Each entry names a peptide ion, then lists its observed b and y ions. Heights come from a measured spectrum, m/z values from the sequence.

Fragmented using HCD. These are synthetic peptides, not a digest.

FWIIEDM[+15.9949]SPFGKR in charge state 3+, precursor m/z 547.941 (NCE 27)
175.119 | 3 y(1),
302.682 | 1 y(5)(2+),
303.214 | 1 y(2),
334.155 | 42 b(2),
346.198 | 1 y(6)(2+),
360.235 | 2 y(3),
419.716 | 3 y(7)(2+),
447.239 | 5 b(3),
477.229 | 7 y(8)(2+),
507.304 | 1 y(4),
541.750 | 18 y(9)(2+),
560.323 | 1 b(4),
598.292 | 51 y(10)(2+),
604.357 | 6 y(5),
654.834 | 100 y(11)(2+),
691.389 | 4 y(6),
747.874 | 13 y(12)(2+),
804.393 | 1 b(6),
838.424 | 3 y(7),
953.451 | 4 y(8),
1082.494 | 8 y(9),
1195.578 | 1 y(10)

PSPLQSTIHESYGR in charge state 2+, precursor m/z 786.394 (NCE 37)
175.119 | 11 y(1),
185.092 | 27 b(2),
232.140 | 11 y(2),
282.145 | 4 b(3),
395.204 | 5 y(3),
482.236 | 42 y(4),
525.254 | 4 y(9)(2+),
589.283 | 3 y(10)(2+),
611.278 | 34 y(5),
645.826 | 5 y(11)(2+),
694.352 | 21 y(12)(2+),
737.868 | 3 y(13)(2+),
748.337 | 66 y(6),
861.421 | 37 y(7),
962.469 | 39 y(8),
1049.501 | 100 y(9),
1177.560 | 63 y(10),
1290.644 | 24 y(11),
1387.696 | 18 y(12)

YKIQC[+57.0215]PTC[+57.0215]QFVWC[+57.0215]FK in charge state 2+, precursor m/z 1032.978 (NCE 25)
147.113 | 12 y(1),
292.166 | 38 b(2),
405.250 | 26 b(3),
454.212 | 36 y(3),
640.291 | 48 y(4),
693.339 | 28 b(5),
739.360 | 21 y(5),
887.399 | 20 y(13)(2+),
1372.618 | 100 y(10),
1425.665 | 27 b(11),
1532.648 | 48 y(11),
1660.707 | 31 y(12),
1773.791 | 17 y(13)

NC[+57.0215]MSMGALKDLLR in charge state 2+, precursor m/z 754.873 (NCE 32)
175.119 | 14 y(1),
275.081 | 84 b(2),
288.203 | 5 y(2),
401.287 | 32 y(3),
406.121 | 24 b(3),
443.279 | 5 y(8)(2+),
493.153 | 14 b(4),
508.800 | 7 y(9)(2+),
516.314 | 16 y(4),
552.316 | 10 y(10)(2+),
617.836 | 17 y(11)(2+),
624.194 | 1 b(5),
644.409 | 19 y(5),
681.215 | 1 b(6),
697.851 | 23 y(12)(2+),
752.252 | 2 b(7),
757.493 | 23 y(6),
828.530 | 17 y(7),
885.552 | 90 y(8),
1016.592 | 47 y(9),
1103.624 | 100 y(10),
1108.458 | 5 b(10),
1221.542 | 2 b(11),
1234.665 | 65 y(11),
1334.627 | 1 b(12),
1394.695 | 2 y(12)

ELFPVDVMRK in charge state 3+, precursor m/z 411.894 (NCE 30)
147.113 | 3 y(1),
243.134 | 4 b(2),
267.165 | 6 y(4)(2+),
303.214 | 2 y(2),
324.679 | 3 y(5)(2+),
374.213 | 8 y(6)(2+),
422.739 | 100 y(7)(2+),
434.254 | 10 y(3),
496.273 | 17 y(8)(2+),
533.323 | 18 y(4),
648.350 | 69 y(5),
747.418 | 38 y(6),
844.471 | 7 y(7)

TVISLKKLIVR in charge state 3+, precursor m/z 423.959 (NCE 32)
175.119 | 19 y(1),
201.123 | 45 b(2),
274.187 | 6 y(2),
314.207 | 3 b(3),
314.729 | 2 y(5)(2+),
378.776 | 18 y(6)(2+),
387.271 | 15 y(3),
435.318 | 17 y(7)(2+),
442.302 | 2 b(8)(2+),
478.834 | 68 y(8)(2+),
500.355 | 39 y(4),
535.376 | 100 y(9)(2+),
584.911 | 9 y(10)(2+),
628.450 | 63 y(5),
756.545 | 34 y(6),
869.629 | 10 y(7),
956.661 | 15 y(8)

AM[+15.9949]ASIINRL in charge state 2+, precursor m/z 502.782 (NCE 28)
132.102 | 1 y(1),
219.080 | 58 b(2),
288.203 | 2 y(2),
290.117 | 19 b(3),
314.711 | 1 y(5)(2+),
358.227 | 1 y(6)(2+),
377.149 | 8 b(4),
393.745 | 1 y(7)(2+),
402.246 | 15 y(3),
437.234 | 2 b(8)(2+),
467.263 | 9 y(8)(2+),
490.233 | 2 b(5),
515.330 | 38 y(4),
603.317 | 1 b(6),
628.414 | 22 y(5),
715.446 | 45 y(6),
786.483 | 100 y(7),
933.519 | 1 y(8)

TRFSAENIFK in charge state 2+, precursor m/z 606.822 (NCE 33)
147.113 | 31 y(1),
258.156 | 3 b(2),
294.181 | 40 y(2),
346.672 | 4 b(6)(2+),
403.693 | 9 b(7)(2+),
407.265 | 4 y(3),
460.235 | 3 b(8)(2+),
492.257 | 2 b(4),
521.308 | 4 y(4),
563.294 | 8 b(5),
692.336 | 29 b(6),
806.379 | 100 b(7),
808.420 | 3 y(7),
919.463 | 41 b(8),
955.488 | 6 y(8),
1066.532 | 15 b(9)

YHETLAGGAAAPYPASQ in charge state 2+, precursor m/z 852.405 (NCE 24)
147.076 | 5 y(1),
234.108 | 22 y(2),
301.130 | 2 b(2),
305.146 | 1 y(3),
402.198 | 100 y(4),
430.172 | 1 b(3),
450.714 | 1 b(9)(2+),
486.233 | 1 b(10)(2+),
521.751 | 2 b(11)(2+),
531.220 | 2 b(4),
565.262 | 4 y(5),
570.278 | 2 b(12)(2+),
644.304 | 7 b(5),
651.809 | 3 b(13)(2+),
662.314 | 44 y(6),
700.336 | 4 b(14)(2+),
715.341 | 10 b(6),
733.352 | 12 y(7),
735.854 | 4 b(15)(2+),
770.873 | 1 y(16)(2+),
772.362 | 3 b(7),
779.370 | 3 b(16)(2+),
804.389 | 2 y(8),
829.384 | 4 b(8),
875.426 | 1 y(9),
900.421 | 11 b(9),
932.447 | 1 y(10),
971.458 | 21 b(10),
989.469 | 2 y(11),
1042.495 | 60 b(11),
1060.506 | 1 y(12),
1139.548 | 3 b(12),
1274.638 | 4 y(14),
1302.611 | 48 b(13),
1470.701 | 7 b(15),
1540.739 | 1 y(16),
1557.733 | 2 b(16)

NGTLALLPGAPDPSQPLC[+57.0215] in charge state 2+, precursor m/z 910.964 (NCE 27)
179.048 | 8 y(1),
389.185 | 61 y(3),
570.325 | 18 b(6),
683.409 | 15 b(7),
701.329 | 9 y(6),
908.520 | 8 b(10),
913.408 | 18 y(8),
1138.520 | 100 y(11),
1251.604 | 5 y(12)

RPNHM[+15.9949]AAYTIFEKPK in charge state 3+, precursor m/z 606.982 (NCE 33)
147.113 | 18 y(1),
244.166 | 40 y(2),
253.135 | 15 b(4)(2+),
254.161 | 2 b(2),
326.653 | 71 b(5)(2+),
362.171 | 100 b(6)(2+),
368.204 | 6 b(3),
372.261 | 12 y(3),
397.690 | 63 b(7)(2+),
479.222 | 16 b(8)(2+),
501.303 | 6 y(4),
505.263 | 25 b(4),
529.745 | 11 b(9)(2+),
648.372 | 30 y(5),
761.456 | 21 y(6),
794.373 | 12 b(7),
862.503 | 23 y(7),
957.436 | 5 b(8),
1025.567 | 21 y(8),
1058.484 | 4 b(9),
1096.604 | 5 y(9),
1167.641 | 3 y(10)

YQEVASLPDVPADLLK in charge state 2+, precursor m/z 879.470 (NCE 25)
147.113 | 7 y(1),
292.129 | 19 b(2),
421.172 | 19 b(3),
520.240 | 14 b(4),
591.277 | 7 b(5),
656.398 | 14 y(6),
755.466 | 5 y(7),
791.393 | 10 b(7),
967.546 | 100 y(9),
1080.630 | 14 y(10),
1167.662 | 23 y(11),
1238.699 | 23 y(12),
1337.767 | 10 y(13),
1466.810 | 11 y(14)

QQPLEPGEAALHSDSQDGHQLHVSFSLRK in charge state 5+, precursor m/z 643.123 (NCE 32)
147.113 | 37 y(1),
257.124 | 93 b(2),
325.191 | 8 y(8)(3+),
354.177 | 11 b(3),
369.219 | 11 y(6)(2+),
418.753 | 10 y(7)(2+),
451.258 | 11 y(11)(3+),
467.261 | 8 b(4),
470.265 | 14 y(12)(3+),
487.283 | 20 y(8)(2+),
503.330 | 22 y(4),
580.304 | 27 y(15)(3+),
596.304 | 22 b(5),
607.854 | 11 y(10)(2+),
650.398 | 22 y(5),
693.344 | 65 y(18)(3+),
693.357 | 65 b(6),
704.894 | 31 y(12)(2+),
731.038 | 14 y(19)(3+),
737.430 | 100 y(6),
754.717 | 13 y(20)(3+),
762.408 | 20 y(13)(2+),
778.396 | 52 y(21)(3+),
821.411 | 15 y(22)(3+),
836.499 | 27 y(7),
840.418 | 44 y(23)(3+),
869.953 | 29 y(15)(2+),
872.769 | 96 y(24)(3+),
915.783 | 16 y(25)(3+),
927.466 | 17 y(16)(2+),
970.982 | 46 y(17)(2+),
973.558 | 30 y(8),
1039.512 | 26 y(18)(2+),
1086.642 | 18 y(9)

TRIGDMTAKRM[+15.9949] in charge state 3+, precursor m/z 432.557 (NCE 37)
166.053 | 2 y(1),
225.628 | 1 y(3)(2+),
258.156 | 12 b(2),
261.147 | 3 y(4)(2+),
272.148 | 2 b(5)(2+),
311.671 | 2 y(5)(2+),
322.154 | 3 y(2),
371.240 | 1 b(3),
377.191 | 1 y(6)(2+),
388.192 | 1 b(7)(2+),
428.262 | 5 b(4),
450.249 | 8 y(3),
463.215 | 1 y(8)(2+),
521.286 | 14 y(4),
543.289 | 100 b(5),
565.809 | 1 b(10)(2+),
622.334 | 8 y(5),
674.329 | 14 b(6),
753.375 | 1 y(6),
775.377 | 2 b(7),
846.414 | 2 b(8)